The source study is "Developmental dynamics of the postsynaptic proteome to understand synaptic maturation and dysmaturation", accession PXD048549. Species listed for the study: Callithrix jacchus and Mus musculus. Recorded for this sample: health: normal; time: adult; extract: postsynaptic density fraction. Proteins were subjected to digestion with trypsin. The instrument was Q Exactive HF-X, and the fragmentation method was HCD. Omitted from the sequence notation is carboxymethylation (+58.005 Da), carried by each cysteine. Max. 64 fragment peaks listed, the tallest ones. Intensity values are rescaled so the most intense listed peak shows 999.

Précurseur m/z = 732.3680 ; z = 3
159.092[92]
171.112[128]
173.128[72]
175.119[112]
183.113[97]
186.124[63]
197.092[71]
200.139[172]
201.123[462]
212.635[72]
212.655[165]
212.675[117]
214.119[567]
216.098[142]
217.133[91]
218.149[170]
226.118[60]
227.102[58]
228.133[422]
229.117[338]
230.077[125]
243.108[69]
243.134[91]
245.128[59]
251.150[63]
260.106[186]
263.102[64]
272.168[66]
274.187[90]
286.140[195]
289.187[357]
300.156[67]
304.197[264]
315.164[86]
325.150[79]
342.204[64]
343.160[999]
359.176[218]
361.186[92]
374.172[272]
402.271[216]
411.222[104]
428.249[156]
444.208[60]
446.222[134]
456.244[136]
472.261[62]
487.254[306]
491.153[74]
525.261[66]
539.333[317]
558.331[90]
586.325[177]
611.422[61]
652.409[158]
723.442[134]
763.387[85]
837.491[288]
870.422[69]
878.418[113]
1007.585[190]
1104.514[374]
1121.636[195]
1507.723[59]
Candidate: GGIDINTCNQNGLNALHLAAK
Estimated probability: 99%
Molecular formula: C91H151N29O32S
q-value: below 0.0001
Measured neutral mass: 2194.082 Da
Peaks accounted for: 343.160 b4+, 201.123 y2-NH3+, 228.133 b3+, 289.187 y3+, 229.117 internal-ID, 539.333 y5+, 837.491 y8+, 402.271 y4+, 286.140 internal-GID, 1121.636 y11+, 1007.585 y10+, 200.139 a3+, 218.149 y2+, 652.409 y6+, 428.249 a5+, 216.098 internal-NT, 456.244 b5+, 723.442 y7+, 171.112 internal-GI, 315.164 a4+, 325.150 b4-H2O+, 491.153 internal-NTCN, 243.108 internal-NQ, 870.422 y16++, 342.204 internal-IDI, 251.150 internal-LH, 444.208 internal-DINT, 1507.723 y14-NH3+